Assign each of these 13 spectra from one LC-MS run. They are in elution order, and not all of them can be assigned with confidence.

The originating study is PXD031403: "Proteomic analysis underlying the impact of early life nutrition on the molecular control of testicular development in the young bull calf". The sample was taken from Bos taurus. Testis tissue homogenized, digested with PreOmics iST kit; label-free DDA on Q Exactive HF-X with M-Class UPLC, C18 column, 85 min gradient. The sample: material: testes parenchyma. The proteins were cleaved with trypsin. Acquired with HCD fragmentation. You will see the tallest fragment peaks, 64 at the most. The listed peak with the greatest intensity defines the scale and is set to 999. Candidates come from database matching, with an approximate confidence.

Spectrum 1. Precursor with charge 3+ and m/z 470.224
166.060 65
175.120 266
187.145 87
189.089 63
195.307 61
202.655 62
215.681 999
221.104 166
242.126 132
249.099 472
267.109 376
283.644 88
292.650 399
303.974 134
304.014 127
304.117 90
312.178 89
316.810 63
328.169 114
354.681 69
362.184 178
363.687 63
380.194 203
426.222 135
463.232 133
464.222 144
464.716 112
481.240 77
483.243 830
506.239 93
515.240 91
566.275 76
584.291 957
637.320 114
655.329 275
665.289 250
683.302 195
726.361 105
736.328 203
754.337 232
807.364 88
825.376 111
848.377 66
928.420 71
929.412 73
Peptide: EHLTSDAATGNHR
Posterior probability: 0.99
Could also be: none
Ion assignments:
y5	584.291
y4	483.243
b2-H2O	249.099
y5++	292.650
b2	267.109
y6	655.329
y1	175.120
b6-H2O	665.289
b7	754.337
b7-H2O	736.328
b3	380.194
b6	683.302
b3-H2O	362.184
precursor-H2O+++	464.222
y3	426.222
b4-H2O	463.232
y4++	242.126
y6-H2O	637.320
y6++	328.169
y9++	464.716
b8	825.376
y7	726.361
y10-H2O++	506.239
y10++	515.240
TSD internal	304.117
y2	312.178
b8-H2O	807.364
y5-H2O++	283.644
b4	481.240
y9	928.420
y7-H2O++	354.681
y7++	363.687
TS internal	189.089

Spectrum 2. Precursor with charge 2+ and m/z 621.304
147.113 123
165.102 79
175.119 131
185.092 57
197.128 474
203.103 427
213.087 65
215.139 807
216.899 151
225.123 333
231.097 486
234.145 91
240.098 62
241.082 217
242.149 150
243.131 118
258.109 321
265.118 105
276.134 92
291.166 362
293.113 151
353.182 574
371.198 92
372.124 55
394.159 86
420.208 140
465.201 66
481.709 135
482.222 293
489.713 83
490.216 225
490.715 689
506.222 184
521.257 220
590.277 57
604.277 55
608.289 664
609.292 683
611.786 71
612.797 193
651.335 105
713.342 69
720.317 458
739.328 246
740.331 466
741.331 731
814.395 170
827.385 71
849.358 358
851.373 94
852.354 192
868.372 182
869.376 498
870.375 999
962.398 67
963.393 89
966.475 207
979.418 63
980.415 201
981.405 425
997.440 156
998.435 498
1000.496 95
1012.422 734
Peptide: FQDTVTQTSSK
Posterior probability: 0.90
Could also be: none
Ion assignments:
y9	966.475
precursor-NH3++	612.797
y1	147.113
y6	651.335
b2	276.134
y2	234.145
Another precursor seems to contribute: TEYEVDSEDR, charge 2, m/z 621.76; its peaks: y1 175.119, b2 231.097, b3 394.159, y4 506.222, y6 720.317, y7 849.358, y8 1012.422

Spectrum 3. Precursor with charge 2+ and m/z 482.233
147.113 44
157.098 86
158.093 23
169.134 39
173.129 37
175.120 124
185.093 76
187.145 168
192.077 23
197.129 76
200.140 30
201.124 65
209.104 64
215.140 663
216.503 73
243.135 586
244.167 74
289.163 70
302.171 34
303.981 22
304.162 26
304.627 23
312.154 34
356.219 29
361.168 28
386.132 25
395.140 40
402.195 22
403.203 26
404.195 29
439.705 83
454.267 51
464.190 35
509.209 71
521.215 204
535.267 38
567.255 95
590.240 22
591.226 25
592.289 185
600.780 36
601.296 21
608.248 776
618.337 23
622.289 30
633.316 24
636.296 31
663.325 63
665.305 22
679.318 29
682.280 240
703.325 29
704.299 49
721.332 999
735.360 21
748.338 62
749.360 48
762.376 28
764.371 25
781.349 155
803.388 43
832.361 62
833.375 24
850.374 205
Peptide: LEISGC(cam)ER
Posterior probability: 0.99
Could also be: none
Ion assignments:
y6	721.332
y5	608.248
a2	215.140
b2	243.135
y7	850.374
y4	521.215
y1	175.120
IS internal	201.124
y7-H2O	832.361
y6-NH3	704.299
IS-CO internal	173.129
y3	464.190
b3	356.219
y6-H2O	703.325
y6++	361.168
y2	304.162
y5-NH3	591.226
y5++	304.627
y1-NH3	158.093
y5-H2O	590.240

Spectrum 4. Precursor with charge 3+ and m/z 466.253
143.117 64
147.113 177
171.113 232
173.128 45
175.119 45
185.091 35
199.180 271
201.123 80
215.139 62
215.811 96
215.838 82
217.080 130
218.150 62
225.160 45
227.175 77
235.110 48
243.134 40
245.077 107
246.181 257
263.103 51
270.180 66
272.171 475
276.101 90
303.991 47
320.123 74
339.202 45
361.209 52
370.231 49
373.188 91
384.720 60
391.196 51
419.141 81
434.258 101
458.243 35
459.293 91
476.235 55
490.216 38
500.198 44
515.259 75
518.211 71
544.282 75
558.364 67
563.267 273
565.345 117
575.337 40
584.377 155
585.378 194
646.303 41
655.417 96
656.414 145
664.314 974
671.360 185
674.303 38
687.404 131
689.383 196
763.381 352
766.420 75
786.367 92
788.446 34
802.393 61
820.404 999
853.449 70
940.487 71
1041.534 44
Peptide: ILETSSSNPHLAK
Posterior probability: 0.90
Could also be: none
Ion assignments:
a2	199.180
y1	147.113
y5	565.345
y2-NH3	201.123
b2	227.175
y7	766.420
y9	940.487
y8	853.449
y2	218.150
y10	1041.534
Another precursor seems to contribute: LGVTSDDVK, charge 2, m/z 467.25; its peaks: b2 171.113, y2 246.181, b3 270.180, y3 361.209, y4 476.235, y5 563.267, y6 664.314, y7 763.381, y8 820.404

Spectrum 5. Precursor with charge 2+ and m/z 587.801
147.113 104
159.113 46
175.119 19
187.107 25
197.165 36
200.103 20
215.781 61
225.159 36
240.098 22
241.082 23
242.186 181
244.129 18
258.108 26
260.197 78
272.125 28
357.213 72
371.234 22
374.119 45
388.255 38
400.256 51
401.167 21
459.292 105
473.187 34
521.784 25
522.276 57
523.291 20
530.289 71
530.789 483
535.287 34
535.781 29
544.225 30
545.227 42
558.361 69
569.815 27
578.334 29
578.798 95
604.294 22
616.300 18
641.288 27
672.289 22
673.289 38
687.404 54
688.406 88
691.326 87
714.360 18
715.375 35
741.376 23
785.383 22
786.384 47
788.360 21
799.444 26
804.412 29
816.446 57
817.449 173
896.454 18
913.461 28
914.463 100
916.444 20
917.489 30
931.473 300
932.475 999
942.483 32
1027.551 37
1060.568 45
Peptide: QELISAQEEK
Posterior probability: 0.90
Could also be: none
Ion assignments:
y1	147.113
precursor-H2O++	578.798
y6	691.326
y8	917.489
y7	804.412
b2	258.108
b2-NH3	241.082
b2-H2O	240.098
y5	604.294

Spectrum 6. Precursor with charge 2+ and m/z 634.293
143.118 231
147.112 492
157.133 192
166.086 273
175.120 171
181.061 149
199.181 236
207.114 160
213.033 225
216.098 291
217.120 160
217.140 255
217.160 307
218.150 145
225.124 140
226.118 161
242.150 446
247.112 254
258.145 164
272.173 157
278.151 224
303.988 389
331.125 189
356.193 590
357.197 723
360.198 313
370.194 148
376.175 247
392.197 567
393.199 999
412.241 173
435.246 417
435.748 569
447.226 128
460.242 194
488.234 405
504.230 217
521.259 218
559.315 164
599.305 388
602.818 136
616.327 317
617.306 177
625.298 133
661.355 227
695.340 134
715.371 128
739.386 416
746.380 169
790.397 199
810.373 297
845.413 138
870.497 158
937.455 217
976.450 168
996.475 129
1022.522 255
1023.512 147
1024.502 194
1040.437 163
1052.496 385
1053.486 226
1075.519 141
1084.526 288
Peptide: SQDFETINDAK
Posterior probability: 0.90
Could also be: none
Ion assignments:
y1	147.112
y9	1052.496
b2	216.098
y6	661.355
y8	937.455
y7	790.397
b3	331.125
y2	218.150
precursor-H2O++	625.298
y4	447.226

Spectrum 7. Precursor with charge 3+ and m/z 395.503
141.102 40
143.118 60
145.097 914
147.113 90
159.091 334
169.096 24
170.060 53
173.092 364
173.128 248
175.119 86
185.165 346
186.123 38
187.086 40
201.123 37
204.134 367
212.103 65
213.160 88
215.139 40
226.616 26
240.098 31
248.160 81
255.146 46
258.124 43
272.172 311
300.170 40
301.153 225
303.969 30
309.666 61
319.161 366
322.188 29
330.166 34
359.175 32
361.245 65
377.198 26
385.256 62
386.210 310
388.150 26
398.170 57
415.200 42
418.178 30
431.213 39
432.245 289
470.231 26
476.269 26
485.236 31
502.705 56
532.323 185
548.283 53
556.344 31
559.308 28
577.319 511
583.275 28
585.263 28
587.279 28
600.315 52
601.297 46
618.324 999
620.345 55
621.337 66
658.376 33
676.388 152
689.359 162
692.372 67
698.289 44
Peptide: YWHDTC(cam)FR
Posterior probability: 0.90
Could also be: none
Ion assignments:
W immonium	159.091
y1	175.119
y7-NH3++	502.705
y5	698.289
y6++	418.178
y2	322.188
y4	583.275

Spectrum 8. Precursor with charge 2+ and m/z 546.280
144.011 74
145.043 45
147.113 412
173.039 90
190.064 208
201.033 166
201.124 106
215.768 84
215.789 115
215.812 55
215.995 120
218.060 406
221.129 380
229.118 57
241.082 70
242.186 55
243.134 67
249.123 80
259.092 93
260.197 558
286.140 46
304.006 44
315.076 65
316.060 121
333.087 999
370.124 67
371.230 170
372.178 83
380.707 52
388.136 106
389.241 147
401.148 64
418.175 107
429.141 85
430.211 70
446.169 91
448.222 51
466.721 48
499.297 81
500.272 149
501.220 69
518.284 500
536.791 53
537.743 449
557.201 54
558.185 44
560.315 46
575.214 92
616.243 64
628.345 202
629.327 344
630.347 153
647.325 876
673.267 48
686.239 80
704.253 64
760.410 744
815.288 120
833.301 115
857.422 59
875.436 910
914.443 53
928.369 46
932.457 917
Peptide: DVAM(ox)VTGGLGR
Posterior probability: 0.60
Could also be: none
Ion assignments:
y6	560.315
b3	286.140
Another precursor seems to contribute: C(cam)GDLEEELK, charge 2, m/z 546.75; its peaks: y1 147.113, b2 218.060, y2 260.197, b3 333.087, y3 389.241, b4 446.169, y4 518.284, b5 575.214, y5 647.325, b6 704.253, y6 760.410, b7 833.301, y7 875.436, y8 932.457

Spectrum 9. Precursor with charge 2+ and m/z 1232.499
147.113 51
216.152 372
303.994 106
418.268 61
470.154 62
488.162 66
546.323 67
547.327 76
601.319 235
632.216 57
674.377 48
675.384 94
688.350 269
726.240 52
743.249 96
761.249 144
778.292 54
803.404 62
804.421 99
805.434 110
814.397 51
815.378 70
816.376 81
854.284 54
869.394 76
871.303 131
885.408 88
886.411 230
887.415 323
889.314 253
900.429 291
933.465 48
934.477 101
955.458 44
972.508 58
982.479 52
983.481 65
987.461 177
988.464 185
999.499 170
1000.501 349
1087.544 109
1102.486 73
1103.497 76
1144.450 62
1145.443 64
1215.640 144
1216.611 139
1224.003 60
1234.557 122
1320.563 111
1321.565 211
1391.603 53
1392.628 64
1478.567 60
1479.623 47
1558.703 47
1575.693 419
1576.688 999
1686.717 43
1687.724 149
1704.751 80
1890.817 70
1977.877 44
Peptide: GGDEESGEQPSASMDSPDSPDELK
Posterior probability: 0.99
Could also be: none
Ion assignments:
y15	1575.693
y8	900.429
y6	688.350
b9	889.314
y5	601.319
y9 isotope	988.464
y9	987.461
b8	761.249
b9-H2O	871.303
y12	1320.563
b8-H2O	743.249
y10 isotope	1103.497
y10	1102.486
b5	488.162
b5-H2O	470.154
b12	1144.450
b7	632.216
y13	1391.603
y1	147.113
y16-NH3	1686.717

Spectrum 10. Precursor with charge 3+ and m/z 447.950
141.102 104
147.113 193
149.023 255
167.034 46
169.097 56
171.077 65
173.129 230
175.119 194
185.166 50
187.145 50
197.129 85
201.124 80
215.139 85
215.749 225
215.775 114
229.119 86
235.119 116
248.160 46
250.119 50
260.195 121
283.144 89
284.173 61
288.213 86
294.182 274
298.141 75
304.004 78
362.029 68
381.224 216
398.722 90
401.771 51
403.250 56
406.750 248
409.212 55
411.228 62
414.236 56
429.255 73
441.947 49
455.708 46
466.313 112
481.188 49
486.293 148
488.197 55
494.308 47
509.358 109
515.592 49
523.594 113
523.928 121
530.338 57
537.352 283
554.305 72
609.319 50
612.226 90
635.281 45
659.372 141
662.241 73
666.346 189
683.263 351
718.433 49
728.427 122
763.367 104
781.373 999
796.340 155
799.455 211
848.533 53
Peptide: IRPVAPTLIPHK
Posterior probability: 0.99
Could also be: none
Ion assignments:
b5	537.352
y3	381.224
b3-H2O++	175.119
y1	147.113
b4	466.313
a5	509.358
y2	284.173
y7++	403.250
b8	848.533
precursor-H2O+++	441.947
y4	494.308

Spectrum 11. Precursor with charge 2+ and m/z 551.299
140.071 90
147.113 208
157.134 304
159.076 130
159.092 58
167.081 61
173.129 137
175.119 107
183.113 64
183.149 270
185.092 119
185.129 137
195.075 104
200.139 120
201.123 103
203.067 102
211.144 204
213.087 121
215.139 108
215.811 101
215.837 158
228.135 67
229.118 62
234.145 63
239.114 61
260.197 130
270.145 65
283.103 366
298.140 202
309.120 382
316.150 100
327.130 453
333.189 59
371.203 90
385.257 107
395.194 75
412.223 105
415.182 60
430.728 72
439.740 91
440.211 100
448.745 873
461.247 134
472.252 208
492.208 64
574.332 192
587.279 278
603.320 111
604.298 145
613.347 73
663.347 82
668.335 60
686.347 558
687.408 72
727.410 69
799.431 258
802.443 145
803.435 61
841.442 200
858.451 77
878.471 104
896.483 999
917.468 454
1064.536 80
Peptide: ALDDLLQASR
Posterior probability: 0.99
Could also be: none
Ion assignments:
y8	917.468
a2	157.134
y5	574.332
y7	802.443
b2	185.129
y4	461.247
y1	175.119
y6	687.408
b4	415.182
y3	333.189

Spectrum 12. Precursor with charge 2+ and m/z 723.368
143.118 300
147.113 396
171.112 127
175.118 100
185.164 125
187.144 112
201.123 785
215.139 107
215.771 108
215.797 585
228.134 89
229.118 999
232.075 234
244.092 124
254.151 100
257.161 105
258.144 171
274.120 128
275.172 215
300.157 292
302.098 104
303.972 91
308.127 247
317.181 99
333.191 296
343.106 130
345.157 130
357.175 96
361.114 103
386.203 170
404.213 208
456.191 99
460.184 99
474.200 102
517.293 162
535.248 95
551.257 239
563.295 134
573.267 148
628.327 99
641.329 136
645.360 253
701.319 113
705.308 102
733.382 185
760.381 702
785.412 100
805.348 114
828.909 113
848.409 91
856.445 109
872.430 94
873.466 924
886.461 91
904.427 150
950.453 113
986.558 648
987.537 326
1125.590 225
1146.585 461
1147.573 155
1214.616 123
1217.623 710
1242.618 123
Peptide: VEAC(cam)LLDQLEQK
Posterior probability: 0.99
Could also be: none
Ion assignments:
b2	229.118
y7	873.466
a2	201.123
y10	1217.623
y6	760.381
y8	986.558
y9	1146.585
y1	147.113
b3	300.157
y5	645.360
AC(cam) internal	232.075
y2	275.172
y3	404.213
y2-NH3	258.144
y3-H2O	386.203
y4	517.293
b5	573.267
AC(cam)L internal	345.157
C(cam)L internal	274.120
DQ internal	244.092
y7-NH3	856.445
y2-H2O	257.161
EAC(cam)L internal	474.200
b4	460.184
y5-NH3	628.327
LDQ internal	357.175

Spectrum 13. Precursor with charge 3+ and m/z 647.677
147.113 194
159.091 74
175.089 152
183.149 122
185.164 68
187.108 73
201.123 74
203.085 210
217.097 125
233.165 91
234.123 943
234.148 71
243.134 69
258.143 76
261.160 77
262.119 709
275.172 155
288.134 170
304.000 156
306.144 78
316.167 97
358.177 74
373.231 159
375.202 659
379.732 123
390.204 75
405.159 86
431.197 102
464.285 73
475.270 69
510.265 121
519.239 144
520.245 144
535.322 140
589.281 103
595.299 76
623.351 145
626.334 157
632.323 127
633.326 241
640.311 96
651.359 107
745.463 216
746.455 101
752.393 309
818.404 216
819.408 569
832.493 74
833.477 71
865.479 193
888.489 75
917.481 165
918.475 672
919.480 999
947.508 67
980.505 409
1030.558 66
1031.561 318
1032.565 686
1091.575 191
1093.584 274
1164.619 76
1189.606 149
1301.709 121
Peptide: M(ox)ELLHPLGSDSPIAGFLK
Posterior probability: 0.90
Could also be: none
Ion assignments:
y7	745.463
y1	147.113
y11	1091.575
y7++	373.231
y5	535.322
y13	1301.709
y13++	651.359
b5	640.311
y17-H2O++	888.489
y8	832.493
y4	464.285
y9	947.508
Another precursor seems to contribute: MALDIEIATYR, charge 2, m/z 648.34; its peaks: b2 203.085, b3 316.167, b4 431.197, y4 510.265, y5 623.351, y6 752.393, y7 865.479, y8 980.505, y9 1093.584, y10 1164.619